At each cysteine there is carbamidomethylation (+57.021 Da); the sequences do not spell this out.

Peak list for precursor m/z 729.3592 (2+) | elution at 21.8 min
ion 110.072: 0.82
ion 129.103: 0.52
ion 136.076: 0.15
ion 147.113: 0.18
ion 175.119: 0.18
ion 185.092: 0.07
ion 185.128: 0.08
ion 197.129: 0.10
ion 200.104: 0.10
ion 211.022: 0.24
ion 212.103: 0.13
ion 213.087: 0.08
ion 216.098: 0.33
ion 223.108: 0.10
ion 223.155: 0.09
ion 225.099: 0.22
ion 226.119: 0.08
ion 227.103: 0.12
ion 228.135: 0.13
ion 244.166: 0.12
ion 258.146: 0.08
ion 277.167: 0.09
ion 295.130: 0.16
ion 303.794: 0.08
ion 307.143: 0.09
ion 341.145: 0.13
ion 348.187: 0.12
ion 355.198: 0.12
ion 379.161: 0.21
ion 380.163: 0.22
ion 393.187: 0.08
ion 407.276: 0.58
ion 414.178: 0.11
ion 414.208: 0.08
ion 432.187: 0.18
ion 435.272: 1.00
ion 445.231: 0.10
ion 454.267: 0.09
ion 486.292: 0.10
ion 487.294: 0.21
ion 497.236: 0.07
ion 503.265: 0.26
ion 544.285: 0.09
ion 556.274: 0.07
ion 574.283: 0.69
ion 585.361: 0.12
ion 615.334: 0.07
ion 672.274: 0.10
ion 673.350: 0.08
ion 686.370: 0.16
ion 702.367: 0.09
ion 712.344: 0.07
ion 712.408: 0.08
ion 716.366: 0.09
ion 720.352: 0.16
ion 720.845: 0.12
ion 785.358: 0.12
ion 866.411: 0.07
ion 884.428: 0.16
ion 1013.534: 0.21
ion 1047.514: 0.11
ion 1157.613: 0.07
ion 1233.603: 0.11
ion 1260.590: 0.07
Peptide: HSSVTCLVPESNK, probability 99%
Mods: only the fixed ones | Chemical formula: C60H100N18O22S | Precursor mass error: +4.0 ppm | Share of listed intensity explained: 34% | Bonds covered: 7 of 12 | From protein: S-adenosylmethionine-dependent nucleotide dehydratase RSAD2 (LOC116294777, A0A6P8HS46) | Protein positions: 213-225 | Observed mass: 1456.704 Da
Explained peaks: 110.072 [H immonium] | 129.103 [y1-H2O] | 147.113 [y1] | 225.099 [b2] | 348.187 [y3] | 393.187 [b7++] | 556.274 [y5-H2O] | 574.283 [y5] | 672.274 [b6] | 673.350 [y6] | 720.352 [p-H2O++] | 720.845 [p-NH3++] | 785.358 [b7] | 866.411 [b8-H2O] | 884.428 [b8] | 1047.514 [y9] | 1233.603 [y11]

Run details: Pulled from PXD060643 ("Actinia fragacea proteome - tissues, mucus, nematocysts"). In terms of species, the sample is from Actinia fragacea. Conditions of this sample: extract: SDT buffer protein extract, trypsin digest. enzyme=trypsin. The instrument in this experiment was Q Exactive HF; ions were fragmented by HCD.